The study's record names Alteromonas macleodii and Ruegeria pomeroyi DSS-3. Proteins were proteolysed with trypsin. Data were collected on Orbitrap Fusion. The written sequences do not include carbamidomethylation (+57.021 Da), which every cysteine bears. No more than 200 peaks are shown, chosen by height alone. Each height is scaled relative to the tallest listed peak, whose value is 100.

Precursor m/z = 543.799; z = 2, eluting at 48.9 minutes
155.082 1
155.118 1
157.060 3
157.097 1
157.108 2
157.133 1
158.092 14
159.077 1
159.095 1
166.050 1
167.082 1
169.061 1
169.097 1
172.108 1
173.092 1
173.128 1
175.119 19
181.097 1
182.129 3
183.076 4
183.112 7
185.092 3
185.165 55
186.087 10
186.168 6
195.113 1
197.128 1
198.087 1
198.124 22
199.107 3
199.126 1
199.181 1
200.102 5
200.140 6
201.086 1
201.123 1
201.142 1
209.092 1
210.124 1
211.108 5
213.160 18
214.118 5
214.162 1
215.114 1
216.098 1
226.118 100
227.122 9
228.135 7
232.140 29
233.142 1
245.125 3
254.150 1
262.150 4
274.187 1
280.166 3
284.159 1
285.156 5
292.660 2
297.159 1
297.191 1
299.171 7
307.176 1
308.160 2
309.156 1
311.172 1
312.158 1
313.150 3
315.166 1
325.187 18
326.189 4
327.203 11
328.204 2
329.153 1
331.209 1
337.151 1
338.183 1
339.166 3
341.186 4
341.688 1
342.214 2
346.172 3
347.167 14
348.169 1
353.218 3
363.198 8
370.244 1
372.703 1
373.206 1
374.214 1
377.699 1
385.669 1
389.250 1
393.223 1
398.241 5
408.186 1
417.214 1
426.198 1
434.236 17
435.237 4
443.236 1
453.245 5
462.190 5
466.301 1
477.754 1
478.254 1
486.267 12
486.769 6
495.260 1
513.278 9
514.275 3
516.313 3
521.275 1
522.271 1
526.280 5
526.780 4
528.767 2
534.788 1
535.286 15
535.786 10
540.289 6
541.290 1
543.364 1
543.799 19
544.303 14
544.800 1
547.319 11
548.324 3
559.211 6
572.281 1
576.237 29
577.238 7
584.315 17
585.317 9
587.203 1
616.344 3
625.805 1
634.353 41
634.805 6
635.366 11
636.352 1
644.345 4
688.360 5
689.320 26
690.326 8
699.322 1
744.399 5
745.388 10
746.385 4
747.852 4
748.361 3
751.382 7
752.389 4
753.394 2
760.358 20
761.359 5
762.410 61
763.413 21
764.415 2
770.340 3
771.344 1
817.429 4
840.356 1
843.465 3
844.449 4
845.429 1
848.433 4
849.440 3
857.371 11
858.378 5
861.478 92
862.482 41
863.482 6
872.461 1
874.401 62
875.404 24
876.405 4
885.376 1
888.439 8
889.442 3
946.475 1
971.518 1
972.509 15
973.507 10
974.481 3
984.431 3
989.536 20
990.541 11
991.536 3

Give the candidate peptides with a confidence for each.
  PQVQSLATSR 99%

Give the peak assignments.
[(175.119, "y(1)"), (262.150, "y(2)"), (363.198, "y(3)"), (434.236, "y(4)"), (547.319, "y(5)"), (634.353, "y(6)"), (762.410, "y(7)"), (861.478, "y(8)"), (989.536, "y(9)"), (226.118, "b(2)"), (325.187, "b(3)"), (453.245, "b(4)"), (157.108, "y(1)-H2O"), (158.092, "y(1)-NH3"), (245.125, "y(2)-NH3"), (346.172, "y(3)-NH3"), (616.344, "y(6)-H2O"), (744.399, "y(7)-H2O"), (745.388, "y(7)-NH3"), (372.703, "y(7)-H2O^2+"), (843.465, "y(8)-H2O"), (844.449, "y(8)-NH3"), (971.518, "y(9)-H2O"), (972.509, "y(9)-NH3"), (486.267, "y(9)-H2O^2+"), (209.092, "b(2)-NH3"), (307.176, "b(3)-H2O"), (308.160, "b(3)-NH3"), (522.271, "b(5)-H2O"), (198.124, "a(2)"), (297.191, "a(3)"), (534.788, "precursor-H2O^2+"), (535.286, "precursor-NH3^2+"), (543.799, "precursor^2+"), (155.082, "int(AT-H2O)"), (173.092, "int(AT)"), (173.128, "int(SL-CO)"), (183.112, "int(SL-H2O)"), (198.087, "int(QS-H2O)"), (200.140, "int(QV-CO)"), (201.123, "int(SL)"), (216.098, "int(QS)"), (228.135, "int(QV)"), (315.166, "int(VQS)"), (373.206, "int(SLAT)"), (159.095, "y(1)-NH3 isotope"), (199.126, "a(2) isotope"), (201.142, "int(QV-CO) isotope"), (227.122, "b(2) isotope"), (326.189, "b(3) isotope"), (435.237, "y(4) isotope"), (486.769, "y(9)-H2O^2+ isotope"), (535.786, "precursor-NH3^2+ isotope"), (544.303, "precursor^2+ isotope"), (544.800, "precursor^2+ 2nd isotope"), (548.324, "y(5) isotope"), (746.385, "y(7)-NH3 isotope"), (763.413, "y(7) isotope"), (764.415, "y(7) 2nd isotope"), (862.482, "y(8) isotope"), (863.482, "y(8) 2nd isotope"), (973.507, "y(9)-NH3 isotope"), (990.541, "y(9) isotope"), (991.536, "y(9) 2nd isotope")]

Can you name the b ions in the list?
b2, b3 and b4.

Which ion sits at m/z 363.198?
Peak m/z 363.198 -> y(3): the last 3 residues (TSR), charge 1+.